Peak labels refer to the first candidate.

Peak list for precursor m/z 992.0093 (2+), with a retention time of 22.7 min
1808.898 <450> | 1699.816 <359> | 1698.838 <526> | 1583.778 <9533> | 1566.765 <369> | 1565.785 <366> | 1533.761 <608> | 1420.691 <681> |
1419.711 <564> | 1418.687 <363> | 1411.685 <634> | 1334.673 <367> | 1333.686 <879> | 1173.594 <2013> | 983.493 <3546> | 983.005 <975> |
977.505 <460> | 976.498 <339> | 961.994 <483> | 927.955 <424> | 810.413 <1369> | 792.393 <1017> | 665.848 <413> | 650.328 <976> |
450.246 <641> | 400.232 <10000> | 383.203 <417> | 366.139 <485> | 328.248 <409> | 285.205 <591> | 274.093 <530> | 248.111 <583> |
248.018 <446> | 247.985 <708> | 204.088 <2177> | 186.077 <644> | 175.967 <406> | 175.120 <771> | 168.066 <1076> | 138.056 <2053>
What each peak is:
175.120 y1 +R
450.246 y3 +FQ
650.328 y5 +AE
1173.594 y10
1583.778 y14
792.393 y14++
927.955 y16++ +RD
285.205 b2 +KR
400.232 b3 +D
810.413 b7
1333.686 b12
1533.761 b14 +AE
1808.898 b16 +FQ
383.203 b3-NH3
976.498 b9-H2O
983.005 precursor-H2O++
983.493 precursor-NH3++
Candidate: KRDPPSEPSPLEAEFQR
P(correct): 0.90
Chemical formula: C86H135N25O29
Calculated monoisotopic mass: 1981.9858 Da
Precursor error: +9.2 ppm
Explained intensity: 70%
Bond coverage: 7 of 16
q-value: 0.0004

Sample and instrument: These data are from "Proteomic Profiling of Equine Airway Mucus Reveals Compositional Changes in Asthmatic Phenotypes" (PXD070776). Species: Equus caballus. The study asks how the protein composition of airway mucus changes in equine asthma. Mucus was isolated from bronchoalveolar lavage fluid of healthy horses and of horses with mild to moderate or severe asthma, mostly in technical triplicate, and quantified by label-free proteomics. The sample: material: airway mucus from bronchoalveolar lavage fluid; extract: Alcian Blue precipitated mucus pellet, FASP tryptic digest. Digestion of the proteins employed trypsin. For these measurements the instrument was Q Exactive HF and fragmentation was done by HCD.